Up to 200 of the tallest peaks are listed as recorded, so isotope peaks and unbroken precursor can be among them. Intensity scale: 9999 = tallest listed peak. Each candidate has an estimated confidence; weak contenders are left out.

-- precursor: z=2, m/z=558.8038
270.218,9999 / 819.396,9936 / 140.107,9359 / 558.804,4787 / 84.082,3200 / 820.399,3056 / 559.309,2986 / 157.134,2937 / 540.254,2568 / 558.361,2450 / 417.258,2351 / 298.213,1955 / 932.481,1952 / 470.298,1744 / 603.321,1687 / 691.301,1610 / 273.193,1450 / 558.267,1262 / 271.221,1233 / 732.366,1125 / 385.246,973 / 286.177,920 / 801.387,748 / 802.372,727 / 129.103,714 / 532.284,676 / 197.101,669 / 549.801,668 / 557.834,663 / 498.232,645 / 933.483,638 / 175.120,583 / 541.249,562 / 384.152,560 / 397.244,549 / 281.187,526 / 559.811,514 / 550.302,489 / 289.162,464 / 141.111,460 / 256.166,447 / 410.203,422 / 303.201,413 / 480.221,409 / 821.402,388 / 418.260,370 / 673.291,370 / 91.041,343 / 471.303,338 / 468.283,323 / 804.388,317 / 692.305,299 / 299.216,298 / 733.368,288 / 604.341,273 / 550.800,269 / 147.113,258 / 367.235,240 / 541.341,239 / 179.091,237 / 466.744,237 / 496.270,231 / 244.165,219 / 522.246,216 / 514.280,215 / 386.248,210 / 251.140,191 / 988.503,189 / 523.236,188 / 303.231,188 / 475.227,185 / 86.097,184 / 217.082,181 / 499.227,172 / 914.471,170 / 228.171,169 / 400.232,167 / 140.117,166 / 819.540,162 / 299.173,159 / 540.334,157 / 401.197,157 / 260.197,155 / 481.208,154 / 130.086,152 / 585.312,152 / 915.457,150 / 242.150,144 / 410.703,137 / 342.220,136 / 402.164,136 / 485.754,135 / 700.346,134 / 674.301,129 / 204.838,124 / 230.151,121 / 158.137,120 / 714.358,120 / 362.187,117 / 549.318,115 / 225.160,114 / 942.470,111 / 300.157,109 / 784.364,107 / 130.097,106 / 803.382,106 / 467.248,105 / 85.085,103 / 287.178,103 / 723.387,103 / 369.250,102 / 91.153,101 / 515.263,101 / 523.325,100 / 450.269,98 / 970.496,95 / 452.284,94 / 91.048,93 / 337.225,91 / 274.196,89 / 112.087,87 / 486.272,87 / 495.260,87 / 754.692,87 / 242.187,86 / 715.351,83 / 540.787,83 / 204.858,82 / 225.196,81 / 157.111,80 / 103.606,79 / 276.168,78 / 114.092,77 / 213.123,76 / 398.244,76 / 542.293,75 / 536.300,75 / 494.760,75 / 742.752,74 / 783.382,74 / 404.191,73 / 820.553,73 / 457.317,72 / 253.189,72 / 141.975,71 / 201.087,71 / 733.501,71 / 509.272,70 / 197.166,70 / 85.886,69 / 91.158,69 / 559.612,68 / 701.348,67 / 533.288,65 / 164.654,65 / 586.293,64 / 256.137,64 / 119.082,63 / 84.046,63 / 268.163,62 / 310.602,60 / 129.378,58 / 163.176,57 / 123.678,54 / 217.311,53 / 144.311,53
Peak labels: [(147.113, "y1 +K"), (417.258, "y3 +NR"), (532.284, "y4 +D"), (603.321, "y5 +A"), (732.366, "y6 +E"), (819.396, "y7 +S"), (410.203, "y7++"), (932.481, "y8 +L"), (466.744, "y8++"), (298.213, "b2 +K[Propionyl]L"), (385.246, "b3 +S"), (700.346, "b6 +EAD"), (970.496, "b8 +NR"), (485.754, "b8++"), (129.103, "y1-H2O"), (130.086, "y1-NH3"), (400.232, "y3-NH3"), (515.263, "y4-NH3"), (585.312, "y5-H2O"), (586.293, "y5-NH3"), (714.358, "y6-H2O"), (801.387, "y7-H2O"), (802.372, "y7-NH3"), (401.197, "y7-H2O++"), (914.471, "y8-H2O"), (915.457, "y8-NH3"), (281.187, "b2-NH3"), (367.235, "b3-H2O"), (157.134, "a1"), (270.218, "a2"), (549.801, "p-H2O++"), (558.804, "p++"), (201.087, "internal-EA"), (217.082, "internal-SE"), (84.046, "imm(E-H2O)"), (84.082, "imm(K-NH3)"), (86.097, "imm(L/I)"), (112.087, "imm(R-NH3)"), (85.085, "imm(K-NH3) isotope"), (158.137, "a1 isotope"), (271.221, "a2 isotope"), (299.216, "b2 isotope"), (386.248, "b3 isotope"), (410.703, "y7++ isotope"), (418.260, "y3 isotope"), (467.248, "y8++ isotope"), (533.288, "y4 isotope"), (550.302, "p-H2O++ isotope"), (550.800, "p-H2O++ 2nd isotope"), (559.309, "p++ isotope"), (559.811, "p++ 2nd isotope"), (701.348, "b6 isotope"), (733.368, "y6 isotope"), (803.382, "y7-NH3 isotope"), (820.399, "y7 isotope"), (821.402, "y7 2nd isotope"), (933.483, "y8 isotope")]
Peptide: K[Propionyl]LSEADNRK
How sure: 0.90
Runners-up: none close
Modifications: propionylation on K1
Formula: C46H81N15O17
Theoretical neutral mass: 1115.5935 Da
Share of listed intensity explained: 60%
Backbone bonds with an ion: 7 of 8
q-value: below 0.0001
Source protein: Translocon-associated protein subunit gamma (SSR3, Q9UNL2)
Location: 103-111
Species: Homo sapiens
Order not fixed by the main ion series: N7-R8

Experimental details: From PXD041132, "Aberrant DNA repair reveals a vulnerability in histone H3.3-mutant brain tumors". Sample origin: Homo sapiens. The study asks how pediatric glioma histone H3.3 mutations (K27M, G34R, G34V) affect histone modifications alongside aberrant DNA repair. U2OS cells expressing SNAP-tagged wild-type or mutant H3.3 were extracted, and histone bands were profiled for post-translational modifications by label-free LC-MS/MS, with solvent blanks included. Sample details: strain: U2OS; material: cells (histone gel bands from total extract). Cleavage enzyme: trypsin. The measurements used Q Exactive HF as the mass spectrometer and HCD for fragmentation.